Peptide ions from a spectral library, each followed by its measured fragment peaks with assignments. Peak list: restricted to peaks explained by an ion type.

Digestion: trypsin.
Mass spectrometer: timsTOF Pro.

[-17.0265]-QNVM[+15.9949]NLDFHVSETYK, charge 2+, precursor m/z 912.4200
310.179	4	y2
472.185	5	b4
558.232	1	a5
586.229	2	b5
627.298	9	y5
699.312	5	b6
726.367	4	y6
797.318	3	b7-17
863.423	3	y7
880.415	8	p-64(2+)
1010.494	5	y8
1098.464	3	b9
1125.526	3	y9
1197.528	2	b10
1598.759	2	y13
1823.823	100	p
Certainty: secure, 99%

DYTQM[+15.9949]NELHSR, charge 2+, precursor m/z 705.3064
251.106	5	a2
380.142	11	b3
399.211	16	y3
490.193	4	b4-18
507.236	7	y8-17(2+)
512.289	12	y4
534.263	4	y9-64(2+)
557.260	6	y9-18(2+)
566.268	4	y9(2+)
639.289	6	y10-17(2+)
641.337	17	y5
755.370	25	y6
838.417	28	y7-64
1030.475	10	y8
1131.515	7	y9
1409.609	100	p
Certainty: secure, 99%

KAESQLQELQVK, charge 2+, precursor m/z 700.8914
487.321	2	y4
544.277	2	b5
616.365	2	y5
628.333	2	y11-17(2+)
691.892	1	p-18(2+)
692.382	5	p-17(2+)
727.402	1	y6-17
744.423	5	y6
785.413	2	b7
857.511	2	y7
897.428	2	b8-17
914.455	6	b8
1027.545	2	b9
1028.546	2	b9 iso1
1072.600	2	y9
1201.630	2	y10
1254.665	2	b11
1272.678	2	y11
1400.773	100	p
Certainty: secure, 99%

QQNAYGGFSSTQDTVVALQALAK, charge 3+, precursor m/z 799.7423
240.098	6	b2-17
345.138	5	int TQD
354.138	16	b3-17
402.268	5	y4
425.178	14	b4-17
442.202	10	b4
477.207	9	int QNAY
530.330	12	y5
605.266	9	b5
628.865	5	y12(2+)
643.413	24	y6
645.258	8	b6-17
714.451	58	y7
719.311	21	b7
813.516	100	y8
849.357	8	b8-17
866.382	10	b8
912.586	12	y9
935.401	9	b9-18
953.407	9	b9
978.498	5	y19(2+)
1013.636	9	y10
1023.425	8	b10-17
1110.641	5	y11-18
1128.661	24	y11
1141.491	9	b11
1384.573	7	b13
1467.607	14	b14-18
1566.681	20	b15-18
Certainty: secure, 99%